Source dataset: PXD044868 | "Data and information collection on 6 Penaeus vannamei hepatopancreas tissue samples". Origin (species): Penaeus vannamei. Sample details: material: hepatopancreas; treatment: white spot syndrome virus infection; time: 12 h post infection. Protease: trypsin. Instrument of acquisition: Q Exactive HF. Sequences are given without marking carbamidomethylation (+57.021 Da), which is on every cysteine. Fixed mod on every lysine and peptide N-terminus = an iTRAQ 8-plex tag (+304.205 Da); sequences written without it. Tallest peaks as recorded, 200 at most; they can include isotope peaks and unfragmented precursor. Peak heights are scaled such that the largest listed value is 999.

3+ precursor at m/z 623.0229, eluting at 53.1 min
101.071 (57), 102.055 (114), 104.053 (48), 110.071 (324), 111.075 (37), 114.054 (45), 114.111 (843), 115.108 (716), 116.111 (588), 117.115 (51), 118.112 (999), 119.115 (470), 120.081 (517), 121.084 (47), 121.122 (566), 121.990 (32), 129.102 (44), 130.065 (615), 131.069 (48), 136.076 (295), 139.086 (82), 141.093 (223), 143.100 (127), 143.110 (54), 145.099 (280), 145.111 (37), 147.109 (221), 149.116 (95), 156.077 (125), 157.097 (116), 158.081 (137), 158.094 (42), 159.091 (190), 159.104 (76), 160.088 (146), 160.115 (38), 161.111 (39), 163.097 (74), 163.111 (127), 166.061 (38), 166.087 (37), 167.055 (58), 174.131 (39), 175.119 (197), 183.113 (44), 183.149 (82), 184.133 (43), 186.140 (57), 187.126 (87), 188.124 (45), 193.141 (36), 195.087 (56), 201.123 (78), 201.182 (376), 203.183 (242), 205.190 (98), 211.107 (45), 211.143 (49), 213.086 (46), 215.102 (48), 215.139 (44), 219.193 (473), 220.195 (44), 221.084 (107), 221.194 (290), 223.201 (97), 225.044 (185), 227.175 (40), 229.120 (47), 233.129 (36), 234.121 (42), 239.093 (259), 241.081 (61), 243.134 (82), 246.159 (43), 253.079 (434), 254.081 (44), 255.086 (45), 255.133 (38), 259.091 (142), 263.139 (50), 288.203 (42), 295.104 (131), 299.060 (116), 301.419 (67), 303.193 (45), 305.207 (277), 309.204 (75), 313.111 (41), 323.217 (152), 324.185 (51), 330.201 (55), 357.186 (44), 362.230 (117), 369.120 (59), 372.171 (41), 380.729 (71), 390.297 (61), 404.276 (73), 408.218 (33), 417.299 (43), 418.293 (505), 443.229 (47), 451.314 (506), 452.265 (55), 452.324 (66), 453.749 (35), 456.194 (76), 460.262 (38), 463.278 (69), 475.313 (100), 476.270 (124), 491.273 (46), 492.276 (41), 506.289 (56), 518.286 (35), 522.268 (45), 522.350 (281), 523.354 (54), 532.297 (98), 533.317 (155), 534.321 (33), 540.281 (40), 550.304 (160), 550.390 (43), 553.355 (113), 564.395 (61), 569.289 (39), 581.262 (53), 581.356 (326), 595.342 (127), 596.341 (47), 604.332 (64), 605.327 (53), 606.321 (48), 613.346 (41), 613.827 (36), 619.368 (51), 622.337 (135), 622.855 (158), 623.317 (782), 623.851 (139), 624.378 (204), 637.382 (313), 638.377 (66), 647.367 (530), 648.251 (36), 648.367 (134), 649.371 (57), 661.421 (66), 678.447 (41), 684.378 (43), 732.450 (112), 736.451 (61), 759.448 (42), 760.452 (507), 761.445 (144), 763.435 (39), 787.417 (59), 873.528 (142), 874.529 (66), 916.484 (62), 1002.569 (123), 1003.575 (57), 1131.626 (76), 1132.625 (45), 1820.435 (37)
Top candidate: IDNIIEEVDAK 0.99
Molecular formula: C68[13C]14H139N19[15N]2O27 | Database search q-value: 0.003 | From protein: Uncharacterized protein (C7M84_006900, A0A423TDP7) | Order taken from the database: none
Peak assignments: 118.112 -> reporter, 114.111 -> reporter, 115.108 -> reporter, 116.111 -> reporter, 121.122 -> reporter, 647.367 -> b(3), 760.452 -> b(4), 451.314 -> y(1), 418.293 -> b(1), 119.115 -> reporter, 637.382 -> y(3), 522.350 -> y(2), 533.317 -> b(2), 873.528 -> b(5), 648.367 -> b(3) M+1, 1002.569 -> b(6), 102.055 -> imm E, 732.450 -> a(4), 1131.626 -> b(7), 874.529 -> b(5) M+1, 390.297 -> a(1), 736.451 -> y(4), 649.371 -> b(3) M+2, 1003.575 -> b(6) M+1, 523.354 -> y(2) M+1, 619.368 -> a(3), 117.115 -> reporter, 1132.625 -> b(7) M+1, 372.171 -> int IEE, 534.321 -> b(2) M+1